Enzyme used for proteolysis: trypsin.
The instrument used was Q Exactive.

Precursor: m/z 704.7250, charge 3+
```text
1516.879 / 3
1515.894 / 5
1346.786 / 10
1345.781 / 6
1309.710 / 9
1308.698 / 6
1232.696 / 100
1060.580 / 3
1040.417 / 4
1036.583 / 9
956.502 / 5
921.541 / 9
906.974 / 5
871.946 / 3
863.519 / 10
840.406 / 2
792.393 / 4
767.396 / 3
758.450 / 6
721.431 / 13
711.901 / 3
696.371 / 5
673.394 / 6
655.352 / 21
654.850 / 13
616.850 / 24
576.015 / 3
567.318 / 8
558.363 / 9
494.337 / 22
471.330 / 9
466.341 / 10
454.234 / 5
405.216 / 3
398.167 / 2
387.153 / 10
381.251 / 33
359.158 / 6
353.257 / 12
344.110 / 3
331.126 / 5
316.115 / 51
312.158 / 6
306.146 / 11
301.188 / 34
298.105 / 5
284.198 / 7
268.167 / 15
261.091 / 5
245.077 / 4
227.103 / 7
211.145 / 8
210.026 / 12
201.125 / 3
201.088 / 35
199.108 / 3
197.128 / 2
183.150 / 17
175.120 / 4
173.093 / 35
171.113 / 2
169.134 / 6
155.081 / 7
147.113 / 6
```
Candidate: AEDAPIGLIPVDSLYSPVKK
Posterior probability: 0.99
PTMs: none
Explained intensity: 69%
Bonds covered: 12 of 19
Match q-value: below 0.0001
Neutral mass: 2111.153 Da
Order not shown by the fragments: A1-E2, P5-I6, G7-L8, P10-V11, S13-L14, P17-K19
Fragment ions: 147.113 y1, 471.330 y4, 558.363 y5, 721.431 y6, 921.541 y8, 1036.583 y9, 1232.696 y11, 616.850 y11 2+, 1345.781 y12, 673.394 y12 2+, 1515.894 y14, 758.450 y14 2+, 863.519 y16 2+, 201.088 b2, 316.115 b3, 387.153 b4, 767.396 b8, 298.105 b3-H2O, 173.093 a2, 359.158 a4, 169.134 PV-CO internal, 171.113 IG internal, 183.150 PI-CO internal, 197.128 PV internal, 201.125 SL internal, 211.145 PI internal, 245.077 ED internal, 268.167 PIG internal, 284.198 IGL internal, 312.158 PVD internal, 381.251 PIGL internal, 494.337 PIGLI internal, 1346.786 y12 13C